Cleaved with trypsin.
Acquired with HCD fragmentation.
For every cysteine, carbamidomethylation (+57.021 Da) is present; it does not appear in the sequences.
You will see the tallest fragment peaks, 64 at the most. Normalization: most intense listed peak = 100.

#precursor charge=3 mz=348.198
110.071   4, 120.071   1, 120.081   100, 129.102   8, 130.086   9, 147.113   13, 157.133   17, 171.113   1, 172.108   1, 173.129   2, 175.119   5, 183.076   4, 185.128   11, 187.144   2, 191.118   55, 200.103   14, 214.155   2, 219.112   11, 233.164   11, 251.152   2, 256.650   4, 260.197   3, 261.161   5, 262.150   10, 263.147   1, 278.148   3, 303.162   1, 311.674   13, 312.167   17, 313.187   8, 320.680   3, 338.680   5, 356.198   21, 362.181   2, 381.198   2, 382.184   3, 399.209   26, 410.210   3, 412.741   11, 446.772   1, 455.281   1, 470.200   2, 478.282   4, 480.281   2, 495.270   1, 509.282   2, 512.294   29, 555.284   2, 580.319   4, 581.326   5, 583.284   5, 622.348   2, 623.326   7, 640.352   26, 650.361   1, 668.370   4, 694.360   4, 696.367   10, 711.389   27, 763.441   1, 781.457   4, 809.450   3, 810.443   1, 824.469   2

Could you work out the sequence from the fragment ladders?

The neutral mass calculated from the precursor m/z 348.198 and charge 3+ is 1041.572 Da.

y series (read from the C-terminus; start 19.018, water plus a proton):
y1 175.119: +156.101 = R
y2 262.150: +87.031 = S
y3 399.209: +137.059 = H
y4 512.294: +113.085 = L/I
y5 640.352: +128.058 = Q
y6 711.389: +71.037 = A
y7 824.469: +113.080 = L/I
End of the y ladder to MH+: 218.11 = a gap that fits A + F (order open)

These singly charged ions give only part of the sequence: <218.11>LAQLHSR. L = Leu or Ile.

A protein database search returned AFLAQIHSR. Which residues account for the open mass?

AF weighs 218.106, for the gap of 218.11.
Peptide mass: 1041.572 Da (calculated).

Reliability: 99%
Matched peaks:
* 110.071 = immonium H
* 120.081 = immonium F
* 157.133 = internal LA-CO
* 172.108 = internal AQ-CO
* 175.119 = y1
* 185.128 = internal LA
* 191.118 = a2
* 200.103 = internal AQ
* 219.112 = b2
* 233.164 = internal FL-CO
* 251.152 = internal IH
* 256.650 = y4 2+
* 261.161 = internal FL
* 262.150 = y2
* 311.674 = y5-H2O 2+
* 312.167 = y5-NH3 2+
* 313.187 = internal LAQ
* 320.680 = y5 2+
* 356.198 = y6 2+
* 381.198 = y3-H2O
* 382.184 = y3-NH3
* 399.209 = y3
* 412.741 = y7 2+
* 495.270 = y4-NH3
* 512.294 = y4
* 623.326 = y5-NH3
* 640.352 = y5
* 694.360 = y6-NH3
* 711.389 = y6
* 824.469 = y7